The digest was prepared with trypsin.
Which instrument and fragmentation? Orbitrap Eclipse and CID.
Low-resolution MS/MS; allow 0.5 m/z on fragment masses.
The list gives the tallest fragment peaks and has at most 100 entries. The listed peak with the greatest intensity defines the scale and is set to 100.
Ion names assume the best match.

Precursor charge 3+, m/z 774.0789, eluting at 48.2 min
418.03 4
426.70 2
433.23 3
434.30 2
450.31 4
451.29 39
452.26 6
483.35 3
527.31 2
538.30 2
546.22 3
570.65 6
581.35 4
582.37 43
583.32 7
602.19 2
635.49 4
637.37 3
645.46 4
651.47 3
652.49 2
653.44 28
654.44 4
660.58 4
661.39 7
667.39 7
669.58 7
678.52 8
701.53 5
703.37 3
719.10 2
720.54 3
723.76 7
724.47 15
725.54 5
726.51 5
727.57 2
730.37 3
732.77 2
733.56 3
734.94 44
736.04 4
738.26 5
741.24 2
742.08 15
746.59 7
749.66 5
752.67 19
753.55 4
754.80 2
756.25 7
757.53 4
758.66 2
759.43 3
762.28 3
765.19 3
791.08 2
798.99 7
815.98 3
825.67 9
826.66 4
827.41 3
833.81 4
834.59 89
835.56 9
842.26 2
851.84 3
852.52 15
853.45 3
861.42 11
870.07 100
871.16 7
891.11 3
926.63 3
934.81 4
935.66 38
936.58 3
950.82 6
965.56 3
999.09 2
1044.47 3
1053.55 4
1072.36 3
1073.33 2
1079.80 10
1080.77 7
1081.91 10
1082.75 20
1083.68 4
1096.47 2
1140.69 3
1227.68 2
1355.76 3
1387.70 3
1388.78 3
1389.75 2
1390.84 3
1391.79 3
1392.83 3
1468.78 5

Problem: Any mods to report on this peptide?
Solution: Yes, it has a TMTpro tag on the N-terminus and a TMTpro tag on K16.

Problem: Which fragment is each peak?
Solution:
* 451.29 = y1
* 582.37 = y2
* 653.44 = y3
* 724.47 = y4
* 852.52 = y5
* 965.56 = y6
* 827.41 = y13++
* 433.23 = b1
* 667.39 = b3
* 1053.55 = b7
* 1227.68 = b9
* 1355.76 = b10
* 1468.78 = b11
* 734.94 = b11++
* 834.59 = b13++
* 870.07 = b14++
* 935.66 = b15++
* 825.67 = b13-H2O++
* 861.42 = b14-H2O++ or b14-NH3++
* 452.26 = y1 isotope
* 583.32 = y2 isotope
* 654.44 = y3 isotope
* 725.54 = y4 isotope
* 853.45 = y5 isotope

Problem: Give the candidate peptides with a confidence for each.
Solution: [+304.2071]-QAYTGNNSSQIQAAMK[+304.2071] [secure, 99%]

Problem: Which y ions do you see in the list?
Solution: y1, y2, y3, y4, y5, y6 and y13.

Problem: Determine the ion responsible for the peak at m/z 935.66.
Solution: Ion b15++ is the peak at m/z 935.66: the first 15 residues (QAYTGNNSSQIQAAM), charge 2+.